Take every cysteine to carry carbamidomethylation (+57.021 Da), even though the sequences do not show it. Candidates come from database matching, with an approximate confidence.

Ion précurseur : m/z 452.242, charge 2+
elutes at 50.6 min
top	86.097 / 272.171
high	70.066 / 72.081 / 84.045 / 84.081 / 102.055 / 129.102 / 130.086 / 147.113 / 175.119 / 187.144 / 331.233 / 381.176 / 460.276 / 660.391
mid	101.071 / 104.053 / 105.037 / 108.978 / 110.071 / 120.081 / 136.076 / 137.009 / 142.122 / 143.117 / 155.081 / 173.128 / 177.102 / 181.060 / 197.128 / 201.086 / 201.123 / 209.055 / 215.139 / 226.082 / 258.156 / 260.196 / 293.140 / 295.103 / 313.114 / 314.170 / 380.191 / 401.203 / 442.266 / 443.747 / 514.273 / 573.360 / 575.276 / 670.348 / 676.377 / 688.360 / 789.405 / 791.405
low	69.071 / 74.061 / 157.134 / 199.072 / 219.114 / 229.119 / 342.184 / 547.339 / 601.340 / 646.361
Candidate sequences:
* ENSLEAIK | 95%
Modifications: none
Intensity explained: 49%
Cleavages seen: 6 of 7
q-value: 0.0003
Interpreted peaks: 86.097 (imm L/I), 129.102 (y1-H2O), 147.113 (y1), 84.081 (imm K-NH3), 460.276 (y4), 84.045 (imm E-H2O), 130.086 (y1-NH3), 331.233 (y3), 102.055 (a1), 660.391 (y6), 260.196 (y2), 226.082 (b2-H2O), 442.266 (y4-H2O), 313.114 (b3-H2O), 401.203 (SLEA internal), 573.360 (y5), 314.170 (LEA internal)

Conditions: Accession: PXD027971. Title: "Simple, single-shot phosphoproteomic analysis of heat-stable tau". Species in the dataset: Macaca mulatta and Rattus norvegicus. Sample conditions: material: dorsolateral prefrontal cortex; time: 25.3 years of age; age group: aged; extract: heat-stable fraction, total lysate (unenriched). Protease for the digest: trypsin. Measured on Q Exactive.